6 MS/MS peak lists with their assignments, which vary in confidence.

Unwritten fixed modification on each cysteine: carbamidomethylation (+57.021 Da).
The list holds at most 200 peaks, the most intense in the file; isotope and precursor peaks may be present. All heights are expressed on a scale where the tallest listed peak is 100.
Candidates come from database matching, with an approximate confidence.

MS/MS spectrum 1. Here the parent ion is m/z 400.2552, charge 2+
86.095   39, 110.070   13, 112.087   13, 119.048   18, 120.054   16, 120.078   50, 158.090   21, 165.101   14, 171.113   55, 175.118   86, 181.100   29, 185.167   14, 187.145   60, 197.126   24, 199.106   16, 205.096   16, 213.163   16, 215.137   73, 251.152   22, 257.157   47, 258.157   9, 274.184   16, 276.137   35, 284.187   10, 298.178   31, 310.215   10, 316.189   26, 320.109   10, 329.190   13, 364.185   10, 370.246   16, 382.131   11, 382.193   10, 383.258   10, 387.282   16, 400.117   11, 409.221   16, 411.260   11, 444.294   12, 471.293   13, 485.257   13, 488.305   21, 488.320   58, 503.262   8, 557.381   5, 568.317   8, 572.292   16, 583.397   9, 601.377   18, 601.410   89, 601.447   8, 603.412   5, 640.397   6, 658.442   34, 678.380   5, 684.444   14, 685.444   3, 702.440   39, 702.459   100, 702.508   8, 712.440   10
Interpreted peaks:
* 175.118 = y1
* 274.184 = y2
* 488.320 = y4
* 601.410 = y5
* 702.459 = y6
* 199.106 = b2
* 158.090 = y1-NH3
* 257.157 = y2-NH3
* 370.246 = y3-NH3
* 471.293 = y4-NH3
* 583.397 = y5-H2O
* 684.444 = y6-H2O
* 181.100 = b2-H2O
* 171.113 = a2
* 187.145 = TL-CO internal
* 197.126 = TL-H2O internal
* 215.137 = TL internal
* 86.095 = L/I immonium
* 112.087 = R-NH3 immonium
* 685.444 = y6-H2O+i
Best candidate: PTLTIVR
Certainty: 0.95
Precursor error: -0.6 ppm

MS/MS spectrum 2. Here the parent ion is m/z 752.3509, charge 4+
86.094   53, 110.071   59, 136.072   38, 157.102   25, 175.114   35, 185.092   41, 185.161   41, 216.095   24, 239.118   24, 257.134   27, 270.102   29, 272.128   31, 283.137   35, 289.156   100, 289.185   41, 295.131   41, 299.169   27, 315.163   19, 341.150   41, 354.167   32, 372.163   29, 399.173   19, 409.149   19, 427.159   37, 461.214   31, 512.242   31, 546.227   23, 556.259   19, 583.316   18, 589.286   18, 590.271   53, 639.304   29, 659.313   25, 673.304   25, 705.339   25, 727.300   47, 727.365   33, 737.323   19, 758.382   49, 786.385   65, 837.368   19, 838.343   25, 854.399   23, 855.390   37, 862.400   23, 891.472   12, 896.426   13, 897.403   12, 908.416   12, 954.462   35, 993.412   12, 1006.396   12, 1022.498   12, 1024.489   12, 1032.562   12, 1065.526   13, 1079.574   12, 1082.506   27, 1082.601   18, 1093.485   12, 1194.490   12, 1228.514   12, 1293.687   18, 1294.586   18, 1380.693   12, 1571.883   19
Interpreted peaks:
* 461.214 = y4
* 855.390 = y7
* 1082.506 = y10
* 1294.586 = y12
* 639.304 = b6
* 786.385 = b7
* 837.368 = y7-H2O
* 838.343 = y7-NH3
* 590.271 = y11-H2O(2+)
* 897.403 = y17-H2O(2+)
* 589.286 = b10-H2O(2+)
* 896.426 = b16-H2O(2+)
* 341.150 = PDGA internal
* 427.159 = SDSH internal
* 86.094 = L/I immonium
* 110.071 = H immonium
Best candidate: VLSDSHFVFYNNTTSPDGAVQHQ(deam)GDNR
Certainty: 0.50
Close rivals: VLSDSHFVFYNNTTSPDGAVQ(deam)HQGDNR [0.25]; VLSDSHFVFYNNTTSPDGAVQHQGDN(deam)R [0.15]

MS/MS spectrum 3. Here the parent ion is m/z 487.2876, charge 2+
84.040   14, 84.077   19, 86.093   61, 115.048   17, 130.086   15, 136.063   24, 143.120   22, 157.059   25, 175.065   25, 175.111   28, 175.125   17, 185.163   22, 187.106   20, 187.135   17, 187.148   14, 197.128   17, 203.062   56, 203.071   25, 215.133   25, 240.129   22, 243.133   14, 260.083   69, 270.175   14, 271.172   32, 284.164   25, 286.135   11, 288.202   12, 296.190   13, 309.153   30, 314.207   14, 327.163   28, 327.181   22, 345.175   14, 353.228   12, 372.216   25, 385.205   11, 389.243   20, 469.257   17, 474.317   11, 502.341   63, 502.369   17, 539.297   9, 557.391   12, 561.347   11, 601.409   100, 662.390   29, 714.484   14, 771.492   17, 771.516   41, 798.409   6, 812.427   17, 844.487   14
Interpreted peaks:
* 288.202 = y2
* 389.243 = y3
* 502.341 = y4
* 601.409 = y5
* 714.484 = y6
* 771.516 = y7
* 203.062 = b2
* 260.083 = b3
* 271.172 = y2-NH3
* 372.216 = y3-NH3
* 314.207 = VLT internal
* 385.205 = DGIV internal
Best candidate: SDGIVLTLR
Certainty: 0.99
Precursor error: +0.3 ppm

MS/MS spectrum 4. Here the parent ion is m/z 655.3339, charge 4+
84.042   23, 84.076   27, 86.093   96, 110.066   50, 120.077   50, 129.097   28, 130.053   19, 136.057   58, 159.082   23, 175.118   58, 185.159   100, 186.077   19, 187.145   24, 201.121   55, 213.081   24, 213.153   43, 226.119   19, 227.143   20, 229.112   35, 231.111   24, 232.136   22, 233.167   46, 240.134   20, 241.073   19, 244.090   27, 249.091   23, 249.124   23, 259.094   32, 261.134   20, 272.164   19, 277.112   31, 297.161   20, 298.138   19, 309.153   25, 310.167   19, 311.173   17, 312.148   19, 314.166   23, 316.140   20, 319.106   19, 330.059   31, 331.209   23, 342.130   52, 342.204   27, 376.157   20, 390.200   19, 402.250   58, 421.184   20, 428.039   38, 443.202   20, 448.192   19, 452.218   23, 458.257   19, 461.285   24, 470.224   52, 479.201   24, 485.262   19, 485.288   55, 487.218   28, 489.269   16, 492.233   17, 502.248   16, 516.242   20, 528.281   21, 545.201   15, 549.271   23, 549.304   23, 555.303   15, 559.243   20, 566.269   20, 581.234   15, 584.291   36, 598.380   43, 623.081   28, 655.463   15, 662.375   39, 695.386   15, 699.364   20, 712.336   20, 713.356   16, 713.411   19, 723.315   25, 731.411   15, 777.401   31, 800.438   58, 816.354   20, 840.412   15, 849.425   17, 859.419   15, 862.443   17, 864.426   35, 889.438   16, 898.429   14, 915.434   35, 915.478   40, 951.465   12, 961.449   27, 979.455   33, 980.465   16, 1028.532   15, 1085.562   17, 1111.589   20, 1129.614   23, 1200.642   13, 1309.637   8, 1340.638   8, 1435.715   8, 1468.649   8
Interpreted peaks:
* 175.118 = y1
* 232.136 = y2
* 331.209 = y3
* 402.250 = y4
* 549.271 = y5
* 662.375 = y6
* 777.401 = y7
* 864.426 = y8
* 979.455 = y9
* 342.204 = b3
* 489.269 = b4
* 731.411 = b6
* 713.356 = b12(2+)
* 961.449 = y9-H2O
* 1028.532 = y10-CH4SO
* 980.465 = y9+i
Best candidate: IIDFIEKPDEPQTLDSDLM(ox)AVGR
Certainty: 0.85
Close rivals: IVEFIEKPDEPQTLDSDLM(ox)AVGR [0.05]
Precursor error: +4.6 ppm

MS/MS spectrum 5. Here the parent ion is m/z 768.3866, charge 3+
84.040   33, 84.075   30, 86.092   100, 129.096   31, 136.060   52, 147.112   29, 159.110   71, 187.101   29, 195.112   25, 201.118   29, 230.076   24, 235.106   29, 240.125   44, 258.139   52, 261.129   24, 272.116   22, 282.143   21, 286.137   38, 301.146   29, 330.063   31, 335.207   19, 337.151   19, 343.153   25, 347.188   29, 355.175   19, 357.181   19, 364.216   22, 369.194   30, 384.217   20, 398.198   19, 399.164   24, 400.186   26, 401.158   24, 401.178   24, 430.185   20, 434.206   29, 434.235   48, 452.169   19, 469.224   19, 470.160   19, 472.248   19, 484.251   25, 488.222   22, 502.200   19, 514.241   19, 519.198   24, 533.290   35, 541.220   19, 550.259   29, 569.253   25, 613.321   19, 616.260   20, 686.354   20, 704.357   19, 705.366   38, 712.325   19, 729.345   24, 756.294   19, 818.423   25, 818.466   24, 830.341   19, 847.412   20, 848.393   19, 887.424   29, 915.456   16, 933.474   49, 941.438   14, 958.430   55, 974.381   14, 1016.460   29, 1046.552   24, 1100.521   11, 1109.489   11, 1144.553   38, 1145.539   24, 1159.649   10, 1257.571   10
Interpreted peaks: none
Best candidate: no peptide assigned

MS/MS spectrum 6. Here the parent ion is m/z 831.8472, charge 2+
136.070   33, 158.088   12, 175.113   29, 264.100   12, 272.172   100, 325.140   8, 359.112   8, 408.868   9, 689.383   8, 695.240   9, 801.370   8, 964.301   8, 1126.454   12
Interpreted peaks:
* 272.172 = y2
* 1126.454 = y9
Best candidate: SGYQTCAEYDTDPR
Certainty: 0.60

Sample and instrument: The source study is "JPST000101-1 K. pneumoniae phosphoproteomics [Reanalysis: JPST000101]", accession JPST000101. Biological source: Klebsiella pneumoniae. Digestion protease: trypsin. The experiment used TripleTOF 5600 as its mass spectrometer.